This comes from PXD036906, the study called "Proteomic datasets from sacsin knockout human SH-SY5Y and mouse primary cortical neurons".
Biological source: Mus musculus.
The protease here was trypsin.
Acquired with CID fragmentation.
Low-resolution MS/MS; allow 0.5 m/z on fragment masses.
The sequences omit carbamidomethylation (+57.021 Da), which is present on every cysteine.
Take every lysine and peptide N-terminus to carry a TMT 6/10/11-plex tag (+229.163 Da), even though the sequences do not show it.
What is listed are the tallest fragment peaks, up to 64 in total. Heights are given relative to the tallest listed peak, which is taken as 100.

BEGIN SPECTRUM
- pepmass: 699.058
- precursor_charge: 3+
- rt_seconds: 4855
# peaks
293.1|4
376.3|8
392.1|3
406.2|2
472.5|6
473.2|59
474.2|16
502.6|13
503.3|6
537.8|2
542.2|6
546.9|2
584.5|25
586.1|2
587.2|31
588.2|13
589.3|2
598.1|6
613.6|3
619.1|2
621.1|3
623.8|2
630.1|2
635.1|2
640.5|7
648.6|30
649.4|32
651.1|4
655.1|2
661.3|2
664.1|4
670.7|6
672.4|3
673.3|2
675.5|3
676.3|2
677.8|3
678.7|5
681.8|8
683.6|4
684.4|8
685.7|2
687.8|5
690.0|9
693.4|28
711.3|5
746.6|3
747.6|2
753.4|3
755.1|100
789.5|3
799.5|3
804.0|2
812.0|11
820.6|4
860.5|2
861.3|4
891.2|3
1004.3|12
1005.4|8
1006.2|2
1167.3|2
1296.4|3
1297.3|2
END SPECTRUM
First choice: GQSQFNIYEVINPK
Match probability: 99%
Calculated monoisotopic mass: 2094.1515 Da
Share of listed intensity explained: 62%
Backbone bonds with an ion: 8 of 13
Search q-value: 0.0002
Protein: Copine-5 (Cpne5, Q8JZW4)
Protein positions: 277-290
Order not shown by the fragments: G1-Q4, F5-N6, V10-I11
What each peak is:
mz,ion
755.1,b11++
473.2,y2+
587.2,y3+
648.6,b9++
693.4,precursor-H2O+++
584.5,b8++
502.6,b7++
588.2,y3+ iso1
1004.3,b7+
812.0,b12++
376.3,y1+
1005.4,b7+ iso1
891.2,b6+
799.5,y5+
630.1,b4+
860.5,b13++